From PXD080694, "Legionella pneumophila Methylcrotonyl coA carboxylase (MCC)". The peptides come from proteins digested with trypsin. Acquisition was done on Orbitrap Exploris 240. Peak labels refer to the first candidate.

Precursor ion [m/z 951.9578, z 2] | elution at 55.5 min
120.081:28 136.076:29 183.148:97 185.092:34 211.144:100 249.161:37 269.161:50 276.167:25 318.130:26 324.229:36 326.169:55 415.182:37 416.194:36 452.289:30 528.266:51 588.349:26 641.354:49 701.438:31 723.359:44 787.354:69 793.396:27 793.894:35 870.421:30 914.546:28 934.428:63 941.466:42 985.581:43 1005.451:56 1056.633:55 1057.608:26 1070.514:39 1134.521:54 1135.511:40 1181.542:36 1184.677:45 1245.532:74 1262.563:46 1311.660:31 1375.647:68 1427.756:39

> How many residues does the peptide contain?
The peptide has 16 residues.

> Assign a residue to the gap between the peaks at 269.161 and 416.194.
The difference is 147.033, which corresponds to methionine (M) with oxidation, residue mass 147.035.

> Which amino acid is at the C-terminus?
Leucine or isoleucine [L/I].

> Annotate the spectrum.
{"120.081": "immonium F", "183.148": "int(PL-CO)", "185.092": "b2-H2O", "211.144": "int(PL)", "269.161": "y2", "318.130": "b3", "324.229": "int(PLL)", "326.169": "int(DPL)", "415.182": "b4", "416.194": "y3", "452.289": "int(PLLQ)", "528.266": "b5", "641.354": "b6", "723.359": "y6-CH4SO", "787.354": "y6", "793.396": "y13++", "793.894": "y13++ 13C", "870.421": "y7-CH4SO", "934.428": "y7", "941.466": "y8-CH4SO", "1005.451": "y8", "1245.532": "y10-NH3", "1262.563": "y10", "1375.647": "y11"}

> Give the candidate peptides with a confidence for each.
{"TTDPLLQEAFGWQM(+15.99)HL": 0.98}

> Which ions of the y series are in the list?
y2, y3, y6, y7, y8, y10, y11 and y13.

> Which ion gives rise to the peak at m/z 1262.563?
The signal at m/z 1262.563 is annotated y10: the last 10 residues (QEAFGWQMHL), charge 1+.